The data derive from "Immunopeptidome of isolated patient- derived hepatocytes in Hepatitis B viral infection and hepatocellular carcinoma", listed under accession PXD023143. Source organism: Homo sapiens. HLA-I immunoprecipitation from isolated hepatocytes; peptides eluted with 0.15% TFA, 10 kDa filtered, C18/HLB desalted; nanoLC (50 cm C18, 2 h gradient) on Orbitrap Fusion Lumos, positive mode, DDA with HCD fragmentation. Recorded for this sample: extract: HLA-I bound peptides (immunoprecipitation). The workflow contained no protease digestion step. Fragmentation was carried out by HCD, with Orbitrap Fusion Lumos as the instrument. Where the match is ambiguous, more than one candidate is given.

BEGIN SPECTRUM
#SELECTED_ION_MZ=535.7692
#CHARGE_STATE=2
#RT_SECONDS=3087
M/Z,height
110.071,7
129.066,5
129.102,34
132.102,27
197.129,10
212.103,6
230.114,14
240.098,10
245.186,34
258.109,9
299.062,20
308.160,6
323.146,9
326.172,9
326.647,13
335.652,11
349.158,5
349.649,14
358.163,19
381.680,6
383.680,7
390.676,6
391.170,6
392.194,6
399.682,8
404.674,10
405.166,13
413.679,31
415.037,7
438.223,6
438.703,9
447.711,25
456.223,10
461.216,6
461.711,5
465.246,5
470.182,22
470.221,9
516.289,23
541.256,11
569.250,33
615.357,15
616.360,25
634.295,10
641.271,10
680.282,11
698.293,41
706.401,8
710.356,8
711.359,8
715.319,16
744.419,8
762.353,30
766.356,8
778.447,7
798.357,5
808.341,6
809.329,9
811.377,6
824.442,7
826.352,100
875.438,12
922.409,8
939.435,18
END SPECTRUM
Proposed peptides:
#1 GQHM[Oxidation]VEQLL, probability 99%
PTMs: oxidation on M4; Formula: C45H75N13O15S; Calculated mass: 1069.5226 Da; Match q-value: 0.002; Observed mass: 1069.524 Da
Interpreted peaks: y1 132.102, y2 245.186, b3 323.146, b4 470.182, b5 569.250, b6 698.293, b6^2 349.649, b7 826.352, b7^2 413.679, b8 939.435, b8^2 470.221, b6-CH4SO 634.295, b6-H2O 680.282, b7-CH4SO 762.353, b7-H2O 808.341, b7-NH3 809.329, b7-H2O^2 404.674, b7-NH3^2 405.166, b8-CH4SO 875.438, b8-NH3 922.409, b8-H2O^2 461.216, b8-NH3^2 461.711, a5 541.256, a7 798.357, internal EQ-CO 230.114, internal EQ-H2O 240.098, internal EQ 258.109, immonium H 110.071